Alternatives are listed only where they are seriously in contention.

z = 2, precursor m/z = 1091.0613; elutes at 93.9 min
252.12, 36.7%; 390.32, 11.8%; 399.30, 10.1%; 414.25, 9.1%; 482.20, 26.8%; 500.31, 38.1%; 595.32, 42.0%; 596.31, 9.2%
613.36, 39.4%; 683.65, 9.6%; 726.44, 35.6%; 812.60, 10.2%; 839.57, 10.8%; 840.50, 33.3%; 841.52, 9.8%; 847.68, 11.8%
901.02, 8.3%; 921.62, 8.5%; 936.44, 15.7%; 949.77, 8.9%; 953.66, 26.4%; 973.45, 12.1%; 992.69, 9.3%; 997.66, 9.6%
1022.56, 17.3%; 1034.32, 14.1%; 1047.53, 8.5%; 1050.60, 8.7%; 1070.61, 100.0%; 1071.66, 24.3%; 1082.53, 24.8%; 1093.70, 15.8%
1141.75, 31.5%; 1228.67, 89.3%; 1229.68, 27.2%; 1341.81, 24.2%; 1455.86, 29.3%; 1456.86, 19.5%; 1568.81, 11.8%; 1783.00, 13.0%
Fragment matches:
ion	m/z
y9	973.45
y10 +P	1070.61
y11 +A	1141.75
y12 +S	1228.67
y13 +I	1341.81
y14 +N	1455.86
y15 +L	1568.81
y17 +TL	1783.00
y19^2+ +HF	1034.32
b2 +(carb)-AH	252.12
b3 +F	399.30
b4 +T	500.31
b5 +L	613.36
b6 +L	726.44
b7 +N	840.50
b8 +I	953.66
b4-H2O	482.20
b5-H2O	595.32
b8-NH3	936.44
b9-H2O	1022.56
b10-H2O	1093.70
a7	812.60
b5-H2O isotope	596.31
y10 isotope	1071.66
y12 isotope	1229.68
y14 isotope	1456.86
Leading candidate: (carb)-AHFTLLNISAPPAAVAEMER, 0.90
Modified residues: carbamylation on the N-terminus | Chemical formula: C96H153N27O29S | Theoretical neutral mass: 2180.1048 Da | Mass error: +1.5 ppm | Explained intensity: 83% | Protein: Small ribosomal subunit protein bS6 (rpsF, A9W8G4) | Residues: 58-77 | Order not shown by the fragments: P12-R20

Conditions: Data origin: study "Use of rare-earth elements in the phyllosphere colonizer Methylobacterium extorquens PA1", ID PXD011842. The biological source of the sample is Methylorubrum extorquens PA1. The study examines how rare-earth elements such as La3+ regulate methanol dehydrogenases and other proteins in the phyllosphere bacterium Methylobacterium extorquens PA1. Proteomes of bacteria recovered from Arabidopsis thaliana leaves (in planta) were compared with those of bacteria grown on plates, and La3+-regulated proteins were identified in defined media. Sample details: strain: PA1; material: bacterial cells. Enzyme: trypsin. Instrument and fragmentation method: Orbitrap Fusion, HCD. Expect fragment mass errors of up to 0.5 m/z.